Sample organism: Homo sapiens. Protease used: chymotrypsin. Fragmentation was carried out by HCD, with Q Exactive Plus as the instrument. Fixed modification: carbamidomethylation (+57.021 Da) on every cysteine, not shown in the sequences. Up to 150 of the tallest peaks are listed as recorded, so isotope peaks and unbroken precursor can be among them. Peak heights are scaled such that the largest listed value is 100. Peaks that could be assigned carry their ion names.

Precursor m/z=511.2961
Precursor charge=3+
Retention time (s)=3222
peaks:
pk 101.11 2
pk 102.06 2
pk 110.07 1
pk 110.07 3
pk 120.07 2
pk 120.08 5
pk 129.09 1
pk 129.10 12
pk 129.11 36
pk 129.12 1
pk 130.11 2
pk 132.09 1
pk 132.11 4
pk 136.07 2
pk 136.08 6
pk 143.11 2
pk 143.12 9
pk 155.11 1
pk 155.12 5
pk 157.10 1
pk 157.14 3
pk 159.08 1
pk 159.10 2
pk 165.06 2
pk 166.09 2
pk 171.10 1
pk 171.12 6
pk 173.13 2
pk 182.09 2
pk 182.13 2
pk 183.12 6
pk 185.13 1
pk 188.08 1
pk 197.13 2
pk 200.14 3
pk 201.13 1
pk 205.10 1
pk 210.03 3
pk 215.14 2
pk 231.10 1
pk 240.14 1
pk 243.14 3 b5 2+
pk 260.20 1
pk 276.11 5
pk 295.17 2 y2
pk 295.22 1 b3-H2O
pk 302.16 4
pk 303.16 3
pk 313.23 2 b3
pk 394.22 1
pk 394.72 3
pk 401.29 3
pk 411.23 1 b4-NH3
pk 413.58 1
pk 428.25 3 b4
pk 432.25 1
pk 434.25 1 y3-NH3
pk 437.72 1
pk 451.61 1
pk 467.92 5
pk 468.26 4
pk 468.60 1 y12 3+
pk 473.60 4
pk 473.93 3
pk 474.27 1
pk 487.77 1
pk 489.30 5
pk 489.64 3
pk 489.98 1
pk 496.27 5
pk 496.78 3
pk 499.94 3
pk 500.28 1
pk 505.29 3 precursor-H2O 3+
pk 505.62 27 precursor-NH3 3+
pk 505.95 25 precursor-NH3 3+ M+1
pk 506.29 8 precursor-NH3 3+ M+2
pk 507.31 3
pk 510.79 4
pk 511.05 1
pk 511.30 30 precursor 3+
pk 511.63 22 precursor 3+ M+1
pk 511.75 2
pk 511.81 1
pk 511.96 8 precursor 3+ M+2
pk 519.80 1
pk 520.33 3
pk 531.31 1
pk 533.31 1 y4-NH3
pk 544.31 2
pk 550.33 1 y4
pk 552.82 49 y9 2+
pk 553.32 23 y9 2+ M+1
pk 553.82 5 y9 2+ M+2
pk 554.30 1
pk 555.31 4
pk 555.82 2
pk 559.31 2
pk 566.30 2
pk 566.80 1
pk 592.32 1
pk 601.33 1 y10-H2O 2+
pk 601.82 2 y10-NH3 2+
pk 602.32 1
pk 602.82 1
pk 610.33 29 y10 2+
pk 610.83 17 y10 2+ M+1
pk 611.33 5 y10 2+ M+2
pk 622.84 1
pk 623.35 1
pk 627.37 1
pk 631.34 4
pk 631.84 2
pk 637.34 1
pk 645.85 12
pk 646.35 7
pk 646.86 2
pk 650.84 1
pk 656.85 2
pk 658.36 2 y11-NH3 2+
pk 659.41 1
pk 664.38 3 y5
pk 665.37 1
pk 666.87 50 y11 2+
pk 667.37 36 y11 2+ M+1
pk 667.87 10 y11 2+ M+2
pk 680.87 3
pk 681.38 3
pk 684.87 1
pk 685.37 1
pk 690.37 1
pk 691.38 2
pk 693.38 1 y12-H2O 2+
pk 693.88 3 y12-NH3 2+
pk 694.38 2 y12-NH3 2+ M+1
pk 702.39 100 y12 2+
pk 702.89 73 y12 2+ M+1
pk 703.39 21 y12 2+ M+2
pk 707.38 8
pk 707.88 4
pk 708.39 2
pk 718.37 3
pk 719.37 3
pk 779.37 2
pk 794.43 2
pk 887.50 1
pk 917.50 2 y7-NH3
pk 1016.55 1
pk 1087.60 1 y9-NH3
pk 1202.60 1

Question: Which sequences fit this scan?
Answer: KAIDGLNRNVRYL [almost certain]